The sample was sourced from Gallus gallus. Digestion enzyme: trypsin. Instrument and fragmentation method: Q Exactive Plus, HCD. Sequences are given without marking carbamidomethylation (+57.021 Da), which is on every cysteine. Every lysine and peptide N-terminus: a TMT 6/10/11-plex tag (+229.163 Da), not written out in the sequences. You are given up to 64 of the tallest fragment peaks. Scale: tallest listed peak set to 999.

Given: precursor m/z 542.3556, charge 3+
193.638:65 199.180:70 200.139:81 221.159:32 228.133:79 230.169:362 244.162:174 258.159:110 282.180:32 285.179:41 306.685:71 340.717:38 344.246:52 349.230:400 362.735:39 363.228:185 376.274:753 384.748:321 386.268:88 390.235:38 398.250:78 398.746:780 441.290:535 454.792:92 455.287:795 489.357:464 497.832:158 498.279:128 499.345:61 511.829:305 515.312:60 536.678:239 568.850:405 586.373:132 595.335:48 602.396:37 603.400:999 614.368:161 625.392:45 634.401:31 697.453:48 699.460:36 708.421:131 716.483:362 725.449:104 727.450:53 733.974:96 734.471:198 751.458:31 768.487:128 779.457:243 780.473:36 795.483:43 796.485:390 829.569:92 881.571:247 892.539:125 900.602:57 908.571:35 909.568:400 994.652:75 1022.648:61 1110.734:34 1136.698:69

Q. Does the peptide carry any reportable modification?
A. No, there is none to report.

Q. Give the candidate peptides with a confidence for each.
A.
- REPLALINLK (0.99)

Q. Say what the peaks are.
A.
ion	m/z
b1^2+	193.64
internal IN-28	200.14
internal IN	228.13
tag ion	230.17
b2^2+	258.16
internal PLA	282.18
b3^2+	306.69
b4^2+	363.23
y1	376.27
b1	386.27
b5-17^2+	390.24
b5^2+	398.75
b6^2+	455.29
y2	489.36
b2-17	498.28
b7^2+	511.83
b2	515.31
parent-17^3+	536.68
b8^2+	568.85
y3-17	586.37
b3-17	595.34
y3	603.40
b9^2+	625.39
a4	697.45
y4-17	699.46
b4-17	708.42
y4	716.48
b4	725.45
a5	768.49
b5-17	779.46
b5	796.49
y5	829.57
a6	881.57
b6-17	892.54
y6	900.60
b6	909.57
a7	994.65
b7	1022.65
y8	1110.73
b8	1136.70

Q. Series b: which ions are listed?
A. b1, b2, b3, b4, b5, b6, b7, b8 and b9.

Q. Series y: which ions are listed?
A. y1, y2, y3, y4, y5, y6 and y8.

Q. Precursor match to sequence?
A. The error is +0.5 ppm, given a calculated m/z of 542.3553.